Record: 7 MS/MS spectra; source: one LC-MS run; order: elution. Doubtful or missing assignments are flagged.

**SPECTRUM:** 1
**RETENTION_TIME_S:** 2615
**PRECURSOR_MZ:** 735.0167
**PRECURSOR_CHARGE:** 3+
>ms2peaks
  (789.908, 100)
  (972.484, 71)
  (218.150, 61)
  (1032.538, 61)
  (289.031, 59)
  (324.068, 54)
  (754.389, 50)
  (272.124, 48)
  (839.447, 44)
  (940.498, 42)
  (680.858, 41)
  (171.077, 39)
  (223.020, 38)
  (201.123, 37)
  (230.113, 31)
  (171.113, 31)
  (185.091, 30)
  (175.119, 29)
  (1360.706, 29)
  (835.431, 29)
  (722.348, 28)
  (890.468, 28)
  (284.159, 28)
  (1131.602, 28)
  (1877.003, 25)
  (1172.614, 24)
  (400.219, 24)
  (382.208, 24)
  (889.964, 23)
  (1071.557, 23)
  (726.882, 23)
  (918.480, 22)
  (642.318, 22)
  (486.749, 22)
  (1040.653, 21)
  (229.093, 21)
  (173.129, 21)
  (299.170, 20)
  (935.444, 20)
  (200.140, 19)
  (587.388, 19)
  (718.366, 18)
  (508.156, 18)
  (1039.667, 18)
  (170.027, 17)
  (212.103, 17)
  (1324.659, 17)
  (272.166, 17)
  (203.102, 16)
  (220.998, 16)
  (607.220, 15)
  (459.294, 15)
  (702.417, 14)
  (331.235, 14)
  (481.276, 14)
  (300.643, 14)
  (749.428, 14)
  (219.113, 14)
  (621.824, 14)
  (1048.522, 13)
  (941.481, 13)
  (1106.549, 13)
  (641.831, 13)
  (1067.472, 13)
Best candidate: TC[+119.0041]TTVAFTQVNSEDKGALAK
Confidence in the match: probable
Alternative assignments: none
Modifications: cysteinylation on C2; Precursor mass error: -0.6 ppm; Bond coverage: 14 of 19; Residues whose order the peaks leave open: T1-C2, T8-Q9, S12-E13, G16-A17, A19-K20
Matched peaks: 789.908 y15++, 218.150 y2, 1032.538 y10, 324.068 b2, 754.389 y14++, 839.447 y16++, 940.498 y18++, 680.858 y13++, 201.123 y2-NH3, 1360.706 y13, 890.468 y17++ isotope, 1131.602 y11, 889.964 y17++, 918.480 y9, 200.140 y2-H2O, 587.388 y6, 508.156 b4-H2O, 607.220 b5-H2O, 459.294 y5, 702.417 y7, 331.235 y3, 621.824 y12-NH3++

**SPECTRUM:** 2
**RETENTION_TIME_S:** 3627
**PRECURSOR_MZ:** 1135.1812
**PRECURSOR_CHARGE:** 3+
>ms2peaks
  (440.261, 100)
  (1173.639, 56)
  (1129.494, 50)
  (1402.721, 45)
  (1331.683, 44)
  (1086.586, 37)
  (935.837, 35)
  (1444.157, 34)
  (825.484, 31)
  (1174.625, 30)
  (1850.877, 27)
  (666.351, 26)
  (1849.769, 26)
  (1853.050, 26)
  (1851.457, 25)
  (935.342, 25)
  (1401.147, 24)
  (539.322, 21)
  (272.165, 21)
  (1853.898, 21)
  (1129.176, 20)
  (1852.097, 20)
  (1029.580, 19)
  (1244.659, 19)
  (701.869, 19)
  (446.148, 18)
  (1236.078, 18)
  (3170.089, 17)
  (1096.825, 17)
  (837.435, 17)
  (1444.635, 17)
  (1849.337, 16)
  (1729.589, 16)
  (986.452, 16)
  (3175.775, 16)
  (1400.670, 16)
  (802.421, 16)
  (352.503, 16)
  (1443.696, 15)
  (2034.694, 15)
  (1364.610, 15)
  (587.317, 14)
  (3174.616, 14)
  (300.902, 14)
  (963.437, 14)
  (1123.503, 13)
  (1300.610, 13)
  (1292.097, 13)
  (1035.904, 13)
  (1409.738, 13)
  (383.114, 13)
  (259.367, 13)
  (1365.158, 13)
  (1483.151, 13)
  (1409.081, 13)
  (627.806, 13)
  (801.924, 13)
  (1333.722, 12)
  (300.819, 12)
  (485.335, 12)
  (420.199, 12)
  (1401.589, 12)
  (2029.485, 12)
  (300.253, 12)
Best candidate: DSQDASAEQSDHDDEVASLASASGGFGTKVPAPR with an M+1 precursor
Confidence in the match: favoured
Alternative assignments: DSQDASAEQ[+0.9840]SDHDDEVASLASASGGFGTKVPAPR (outside chance)
Either deamidation, or the instrument picked a heavier isotope.
Matched peaks, assuming the first: 440.261 y4, 1173.639 y12, 1402.721 y15, 1331.683 y14, 1086.586 y11, 935.837 b18-NH3++, 825.484 y8, 666.351 y14++, 935.342 b18-H2O++, 539.322 y5, 272.165 y2, 1129.176 p-NH3+++, 1029.580 y10, 1244.659 y13, 701.869 y15++, 446.148 b4, 1236.078 y25++, 837.435 y18++, 1729.589 b16, 802.421 y17++ isotope, 1364.610 y27++, 587.317 y12++, 801.924 y17++

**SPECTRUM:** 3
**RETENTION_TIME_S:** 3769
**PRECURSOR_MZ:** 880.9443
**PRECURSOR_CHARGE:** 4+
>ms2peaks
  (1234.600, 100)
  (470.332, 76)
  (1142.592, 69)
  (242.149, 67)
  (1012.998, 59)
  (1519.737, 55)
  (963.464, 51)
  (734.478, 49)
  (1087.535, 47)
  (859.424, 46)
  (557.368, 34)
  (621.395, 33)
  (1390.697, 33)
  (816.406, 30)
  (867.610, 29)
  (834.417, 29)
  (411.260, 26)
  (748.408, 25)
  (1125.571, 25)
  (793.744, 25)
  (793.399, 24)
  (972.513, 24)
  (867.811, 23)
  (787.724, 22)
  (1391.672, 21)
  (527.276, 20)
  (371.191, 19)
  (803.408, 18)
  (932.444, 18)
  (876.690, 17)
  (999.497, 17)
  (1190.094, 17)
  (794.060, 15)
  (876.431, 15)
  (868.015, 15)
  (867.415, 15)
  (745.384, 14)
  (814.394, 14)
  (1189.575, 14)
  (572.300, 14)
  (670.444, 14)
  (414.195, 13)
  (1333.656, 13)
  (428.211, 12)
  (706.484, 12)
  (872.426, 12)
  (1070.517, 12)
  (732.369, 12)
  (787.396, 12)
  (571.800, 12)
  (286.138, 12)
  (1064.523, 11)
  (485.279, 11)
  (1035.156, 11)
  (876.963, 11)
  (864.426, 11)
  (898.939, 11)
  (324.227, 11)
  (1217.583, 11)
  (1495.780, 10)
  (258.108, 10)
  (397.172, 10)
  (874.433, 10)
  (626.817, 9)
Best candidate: ARRPHNAIFVNFEDEEVPKQPLEAAAQTWR with an M+1 precursor
Confidence in the match: favoured
Alternative assignments: ARRPHNAIFVNFEDEEVPKQ[+0.9840]PLEAAAQTWR (outside chance)
Either deamidation, or the instrument picked a heavier isotope.
Matched peaks, assuming the first: 1142.592 y10, 1012.998 b17++, 963.464 b16++, 834.417 b14++, 748.408 y13++, 1125.571 b19++, 793.399 b20+++, 803.408 y7, 932.444 y8, 876.431 p-NH3++++, 1189.575 b20++, 572.300 y4-H2O, 732.369 y6, 571.800 y10++, 898.939 b15++, 1495.780 y13, 626.817 y11-H2O++

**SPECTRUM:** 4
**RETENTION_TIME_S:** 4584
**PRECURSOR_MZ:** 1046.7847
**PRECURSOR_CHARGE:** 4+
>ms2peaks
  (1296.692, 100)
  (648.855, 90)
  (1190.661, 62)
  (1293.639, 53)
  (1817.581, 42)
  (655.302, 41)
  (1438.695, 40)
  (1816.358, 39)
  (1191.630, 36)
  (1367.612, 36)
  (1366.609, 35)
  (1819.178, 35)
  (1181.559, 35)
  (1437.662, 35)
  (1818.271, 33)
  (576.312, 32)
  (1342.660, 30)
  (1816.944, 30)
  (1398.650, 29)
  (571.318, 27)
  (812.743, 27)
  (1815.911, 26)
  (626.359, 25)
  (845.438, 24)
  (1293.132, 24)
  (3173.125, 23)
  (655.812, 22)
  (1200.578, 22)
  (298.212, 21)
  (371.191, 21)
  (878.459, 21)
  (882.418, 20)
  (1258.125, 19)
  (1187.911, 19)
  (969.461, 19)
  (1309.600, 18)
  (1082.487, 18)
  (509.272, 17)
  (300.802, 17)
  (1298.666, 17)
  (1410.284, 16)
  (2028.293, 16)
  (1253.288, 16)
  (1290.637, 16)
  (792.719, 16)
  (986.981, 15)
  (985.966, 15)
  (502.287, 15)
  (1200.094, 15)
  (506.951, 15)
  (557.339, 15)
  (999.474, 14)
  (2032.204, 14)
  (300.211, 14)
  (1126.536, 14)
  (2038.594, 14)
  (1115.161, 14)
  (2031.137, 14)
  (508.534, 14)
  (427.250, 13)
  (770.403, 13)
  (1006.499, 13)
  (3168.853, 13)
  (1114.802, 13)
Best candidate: LLAEPVPGIKAEPDESNARYFHVVIAGPQDSPFEGGTFK with an M+1 precursor
Confidence in the match: uncertain
Alternative assignments: none
Matched peaks: 655.302 y12++, 1367.612 y13 isotope, 1366.609 y13, 1437.662 y14, 845.438 b23+++, 298.212 b3, 878.459 b24+++, 969.461 y9, 1309.600 y12, 509.272 y5, 427.250 b4

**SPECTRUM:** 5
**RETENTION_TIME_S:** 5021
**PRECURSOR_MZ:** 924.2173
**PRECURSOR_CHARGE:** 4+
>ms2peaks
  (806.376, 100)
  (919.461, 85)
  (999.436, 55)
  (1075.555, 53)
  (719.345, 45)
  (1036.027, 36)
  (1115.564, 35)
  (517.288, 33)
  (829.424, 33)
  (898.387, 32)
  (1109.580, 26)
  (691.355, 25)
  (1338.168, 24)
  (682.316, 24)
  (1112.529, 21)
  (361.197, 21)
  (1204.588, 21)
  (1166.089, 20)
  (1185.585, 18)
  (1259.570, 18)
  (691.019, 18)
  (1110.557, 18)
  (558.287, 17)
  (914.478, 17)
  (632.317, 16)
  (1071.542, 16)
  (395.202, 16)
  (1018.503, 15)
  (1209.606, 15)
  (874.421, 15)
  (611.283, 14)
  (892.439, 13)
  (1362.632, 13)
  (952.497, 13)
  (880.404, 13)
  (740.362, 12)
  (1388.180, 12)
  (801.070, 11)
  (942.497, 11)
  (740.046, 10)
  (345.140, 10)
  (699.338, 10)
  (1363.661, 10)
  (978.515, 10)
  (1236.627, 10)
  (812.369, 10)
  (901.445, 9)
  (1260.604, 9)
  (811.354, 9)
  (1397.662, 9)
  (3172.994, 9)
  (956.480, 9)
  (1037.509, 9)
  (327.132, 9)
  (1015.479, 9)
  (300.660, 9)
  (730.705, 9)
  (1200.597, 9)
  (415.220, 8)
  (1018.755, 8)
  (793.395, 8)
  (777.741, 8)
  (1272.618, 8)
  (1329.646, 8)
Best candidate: LTTHKEELYPKNPYLQDFLSAEGVLSSDGVWR with an M+1 precursor
Confidence in the match: secure
Alternative assignments: none
Modifications: none; Bond coverage: 18 of 31; Residues whose order the peaks leave open: L1-L8, P10-P13, Y14-L15, G29-V30, W31-R32
Matched peaks: 806.376 y7, 919.461 y8, 1075.555 y10, 719.345 y6, 1036.027 b17++, 1115.564 b9, 517.288 y4, 1109.580 b18++, 691.355 b17+++ isotope, 1338.168 b23++, 361.197 y2, 1204.588 y11, 1166.089 b19++, 691.019 b17+++, 558.287 b9++, 914.478 b15++, 632.317 y5, 1071.542 y19++, 395.202 int(HKE), 1209.606 b20++, 892.439 b23+++, 952.497 b8, 740.046 b18+++, 345.140 int(SAEG), 978.515 b16++, 1236.627 b21-NH3++, 901.445 y8-H2O, 1200.597 b20-H2O++, 777.741 b19+++, 1329.646 b23-NH3++

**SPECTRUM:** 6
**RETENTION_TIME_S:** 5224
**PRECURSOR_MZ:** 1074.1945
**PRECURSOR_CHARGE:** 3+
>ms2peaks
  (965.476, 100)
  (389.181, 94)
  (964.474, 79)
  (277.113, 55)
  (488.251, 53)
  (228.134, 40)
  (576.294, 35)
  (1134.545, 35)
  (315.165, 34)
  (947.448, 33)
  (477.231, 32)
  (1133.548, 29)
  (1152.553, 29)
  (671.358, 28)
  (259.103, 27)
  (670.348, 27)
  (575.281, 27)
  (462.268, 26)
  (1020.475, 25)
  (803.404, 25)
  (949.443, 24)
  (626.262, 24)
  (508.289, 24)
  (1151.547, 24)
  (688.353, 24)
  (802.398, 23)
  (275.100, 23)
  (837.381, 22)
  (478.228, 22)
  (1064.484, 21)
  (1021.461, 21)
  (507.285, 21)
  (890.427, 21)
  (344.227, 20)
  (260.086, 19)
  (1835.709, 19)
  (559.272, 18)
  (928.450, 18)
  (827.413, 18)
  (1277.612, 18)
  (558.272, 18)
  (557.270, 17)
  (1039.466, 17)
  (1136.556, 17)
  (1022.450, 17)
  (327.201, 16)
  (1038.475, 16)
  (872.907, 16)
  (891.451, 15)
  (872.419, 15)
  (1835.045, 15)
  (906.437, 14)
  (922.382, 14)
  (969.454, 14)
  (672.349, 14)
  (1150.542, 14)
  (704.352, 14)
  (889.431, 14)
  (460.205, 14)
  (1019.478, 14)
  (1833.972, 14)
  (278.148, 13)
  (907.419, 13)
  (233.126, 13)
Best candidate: HGLRQDAQQEDFGIFQAWAEATGAYVPGR with an M+2 precursor
Confidence in the match: outside chance
Alternative assignments: none
Matched peaks: 803.404 y8-NH3, 1064.484 b18++, 890.427 b8-NH3 isotope, 1277.612 y12, 891.451 y9, 906.437 b8, 889.431 b8-NH3, 1019.478 y19-H2O++

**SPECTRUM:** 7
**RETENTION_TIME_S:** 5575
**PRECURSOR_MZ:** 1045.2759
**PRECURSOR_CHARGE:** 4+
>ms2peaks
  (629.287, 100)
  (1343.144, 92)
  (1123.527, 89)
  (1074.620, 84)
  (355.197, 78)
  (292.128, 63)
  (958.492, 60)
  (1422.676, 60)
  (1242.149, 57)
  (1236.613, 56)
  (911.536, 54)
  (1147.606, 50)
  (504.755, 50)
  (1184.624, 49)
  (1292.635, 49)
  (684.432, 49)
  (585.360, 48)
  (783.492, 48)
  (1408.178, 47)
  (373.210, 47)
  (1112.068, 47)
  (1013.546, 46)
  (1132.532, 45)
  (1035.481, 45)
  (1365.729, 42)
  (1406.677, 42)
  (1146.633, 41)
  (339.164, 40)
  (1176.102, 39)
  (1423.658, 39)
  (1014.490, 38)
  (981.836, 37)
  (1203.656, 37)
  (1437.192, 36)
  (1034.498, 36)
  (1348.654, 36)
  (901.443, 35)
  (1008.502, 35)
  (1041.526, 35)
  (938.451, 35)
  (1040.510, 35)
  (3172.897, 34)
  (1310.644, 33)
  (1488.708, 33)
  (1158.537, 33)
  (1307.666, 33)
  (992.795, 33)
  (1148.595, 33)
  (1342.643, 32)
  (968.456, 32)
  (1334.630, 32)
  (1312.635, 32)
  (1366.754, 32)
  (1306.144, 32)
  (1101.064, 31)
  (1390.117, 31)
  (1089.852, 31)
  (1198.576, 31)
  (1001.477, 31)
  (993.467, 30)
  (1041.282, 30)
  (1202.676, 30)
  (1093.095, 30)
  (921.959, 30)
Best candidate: ILVLDDTNHERERLEQLFEM[+15.9949]ADQYQYQVVLVEPK with an M+1 precursor
Confidence in the match: outside chance
Alternative assignments: ILVLDDTNHER[+0.9840]ERLEQLFEM[+15.9949]ADQYQYQVVLVEPK (outside chance); ILVLDDTN[+0.9840]HERERLEQLFEM[+15.9949]ADQYQYQVVLVEPK (outside chance); ILVLDDTNHERERLEQ[+0.9840]LFEM[+15.9949]ADQYQYQVVLVEPK (outside chance)
Matched peaks, assuming the first: 1343.144 b22++ isotope, 1074.620 y9, 355.197 y3-H2O, 684.432 y6, 585.360 y5, 783.492 y7, 373.210 y3, 1365.729 y11, 1406.677 b23++, 1176.102 b19++, 1040.510 p-H2O++++, 1342.643 b22++, 1202.676 y10

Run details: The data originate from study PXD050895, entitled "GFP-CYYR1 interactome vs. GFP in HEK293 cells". The origin of the sample is Homo sapiens. The peptides come from proteins digested with trypsin. For these measurements the instrument was Q Exactive HF-X and fragmentation was done by HCD.